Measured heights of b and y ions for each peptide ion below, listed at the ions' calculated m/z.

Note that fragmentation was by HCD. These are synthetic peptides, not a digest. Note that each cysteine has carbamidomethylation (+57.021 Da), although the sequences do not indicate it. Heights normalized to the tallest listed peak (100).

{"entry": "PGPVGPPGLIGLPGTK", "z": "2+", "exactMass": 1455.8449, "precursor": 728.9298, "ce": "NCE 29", "moz": [147.113,155.081,252.134,351.203,402.235,408.224,505.277,525.321,553.832,572.340,651.893,680.403,685.424,772.435,942.541,952.583,1049.635,1055.625,1106.657,1205.725], "intensity": [23,32,13,44,100,60,7,39,8,22,73,39,13,11,5,18,73,33,71,6], "label": ["y1","b2","b3","b4","y4","b5","b6","y11++","y12++","y6","y14++","y15++","y7","b9","b11","y10","y11","b12","y12","y13"]}

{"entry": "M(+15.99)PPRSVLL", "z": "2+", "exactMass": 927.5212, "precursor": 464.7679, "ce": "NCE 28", "moz": [132.102,245.095,245.186,293.144,342.148,342.679,342.724,391.250,399.221,585.281,587.388,684.350,684.440,781.493,797.434], "intensity": [79,5,41,6,2,47,4,19,36,6,7,100,51,42,80], "label": ["y1","b2","y2","b5++","b3","b6++","y6++","y7++","b7++","b5","y5","b6","y6","y7","b7"]}

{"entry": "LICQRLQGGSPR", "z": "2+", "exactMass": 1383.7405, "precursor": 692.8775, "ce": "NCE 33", "moz": [175.119,227.175,272.172,359.204,387.206,416.225,473.247,499.778,579.793,601.305,636.336,671.366,714.389,784.450,912.508,969.530,1026.551,1113.583,1210.636], "intensity": [80,52,73,16,24,16,89,41,41,64,12,57,100,21,34,14,28,87,11], "label": ["y1","b2","y2","y3","b3","y4","y5","y9++","y10++","y6","y11++","b5","y7","b6","b7","b8","b9","b10","b11"]}

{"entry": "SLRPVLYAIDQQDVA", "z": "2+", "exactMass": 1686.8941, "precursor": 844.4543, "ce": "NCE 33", "moz": [189.123,201.123,357.224,415.250,432.209,450.769,507.311,553.346,564.824,666.430,692.883,750.396,799.930,829.493,900.530,1013.614,1128.641,1256.700,1384.758,1499.785], "intensity": [7,4,29,8,3,26,8,12,5,38,5,5,2,50,86,100,67,29,6,16], "label": ["y2","b2","b3","b7++","y4","b8++","b9++","b5","b10++","b6","b12++","b13++","b14++","b7","b8","b9","b10","b11","b12","b13"]}

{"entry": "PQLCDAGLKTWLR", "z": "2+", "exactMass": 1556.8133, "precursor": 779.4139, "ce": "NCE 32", "moz": [175.119,226.119,288.203,339.203,472.787,474.282,499.233,575.330,610.316,614.260,666.858,703.425,730.888,816.509,873.531,944.568,1059.595,1219.625,1332.709,1460.768], "intensity": [22,100,6,28,4,8,6,16,8,10,15,15,10,7,26,40,25,57,57,3], "label": ["y1","b2","y2","b3","y8++","y3","b4","y4","y10++","b5","y11++","y5","y12++","y6","y7","y8","y9","y10","y11","y12"]}

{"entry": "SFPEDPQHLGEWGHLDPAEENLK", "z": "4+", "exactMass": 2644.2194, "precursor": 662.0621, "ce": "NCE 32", "moz": [147.113,235.108,260.197,374.240,400.711,458.225,503.282,583.296,611.807,615.636,632.325,690.673,703.362,704.846,729.015,772.029,797.878,800.415,804.380,854.420,915.442,922.950,1028.526,1035.506,1157.540], "intensity": [42,34,16,5,16,5,9,16,9,8,5,30,8,11,20,6,34,100,73,21,30,14,20,14,7], "label": ["y1","b2","y2","y3","y7++","y8++","y4","y10++","y11++","y16+++","y5","y18+++","y6","y12++","y19+++","y20+++","y14++","y7","y21+++","y15++","y8","y16++","y9","y18++","y20++"]}

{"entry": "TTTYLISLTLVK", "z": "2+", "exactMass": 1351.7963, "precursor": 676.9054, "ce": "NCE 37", "moz": [147.113,203.103,246.181,304.150,359.265,387.260,460.313,467.214,573.397,580.298,660.429,693.382,773.513,886.597,1049.661,1150.708], "intensity": [38,58,45,11,40,7,58,7,25,3,99,1,100,68,26,18], "label": ["y1","b2","y2","b3","y3","y7++","y4","b4","y5","b5","y6","b6","y7","y8","y9","y10"]}

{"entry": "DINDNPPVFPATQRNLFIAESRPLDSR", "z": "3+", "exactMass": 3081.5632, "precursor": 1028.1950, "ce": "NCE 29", "moz": [175.119,229.118,262.151,343.161,377.178,415.728,458.188,515.767,572.231,587.315,669.284,759.407,830.448,1036.056,1109.590,1207.651,1256.177,1313.198,1353.703,1411.217], "intensity": [3,4,100,3,1,9,4,1,3,3,1,1,1,4,2,6,10,1,3,41], "label": ["y1","b2","y2","b3","y3","y7++","b4","y9++","b5","y5","b6","y13++","y7","y18++","y19++","y21++","y22++","y23++","b24++","b25++"]}